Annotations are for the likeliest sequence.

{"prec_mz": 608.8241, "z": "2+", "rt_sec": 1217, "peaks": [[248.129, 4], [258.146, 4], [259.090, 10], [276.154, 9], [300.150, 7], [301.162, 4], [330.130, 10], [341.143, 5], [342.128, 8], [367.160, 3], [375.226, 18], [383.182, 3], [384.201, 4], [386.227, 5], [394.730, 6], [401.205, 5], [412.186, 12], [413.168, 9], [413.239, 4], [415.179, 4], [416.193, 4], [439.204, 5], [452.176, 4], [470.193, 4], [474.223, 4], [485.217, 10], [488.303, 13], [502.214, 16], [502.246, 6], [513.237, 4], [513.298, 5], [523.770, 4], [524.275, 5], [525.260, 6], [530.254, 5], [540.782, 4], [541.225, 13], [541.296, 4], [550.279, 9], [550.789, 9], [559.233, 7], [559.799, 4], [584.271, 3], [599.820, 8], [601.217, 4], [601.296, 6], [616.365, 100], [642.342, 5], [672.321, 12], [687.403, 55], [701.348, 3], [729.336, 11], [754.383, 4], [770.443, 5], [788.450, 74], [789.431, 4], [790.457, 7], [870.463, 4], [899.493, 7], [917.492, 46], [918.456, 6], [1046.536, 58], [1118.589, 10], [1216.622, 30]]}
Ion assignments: 276.154 is y2 +EK, 375.226 is y3 +V, 488.303 is y4 +I, 616.365 is y6 +GA, 687.403 is y7 +A, 788.450 is y8 +T, 394.730 is y8²⁺, 917.492 is y9 +E, 1046.536 is y10 +E, 523.770 is y10²⁺, 300.150 is b3 +VAE, 729.336 is b8, 258.146 is y2-H2O, 770.443 is y8-H2O, 899.493 is y9-H2O, 550.279 is y11-H2O²⁺, 701.348 is a8, 599.820 is precursor-H2O²⁺, 259.090 is internal EE, 330.130 is internal AEE, 413.239 is internal AIVE, 524.275 is y10²⁺+i
Sequence: VAEETAGAIVEK
Match probability: 99%
Modified residues: none; Chemical formula: C52H89N13O20; Monoisotopic mass: 1215.6347 Da; Precursor mass error: -0.9 ppm; Explained intensity: 63%; Protein match: ATP synthase subunit b (atpF, A0A0H3C3F7); Protein positions: 150-161; Measured neutral mass: 1215.634 Da; Specificity: one end was not made by the enzyme; Order not fixed by the main ion series: V1-A2, G7-A8, E11-K12

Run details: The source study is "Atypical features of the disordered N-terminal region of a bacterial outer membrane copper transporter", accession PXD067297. The sample was obtained from Caulobacter vibrioides NA1000. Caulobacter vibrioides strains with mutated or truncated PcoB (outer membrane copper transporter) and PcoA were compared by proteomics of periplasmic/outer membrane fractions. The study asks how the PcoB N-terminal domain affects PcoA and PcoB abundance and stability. Experimental condition: strain: NA1000; medium: PYE. Enzyme used for proteolysis: trypsin. For these measurements the instrument was timsTOF Pro.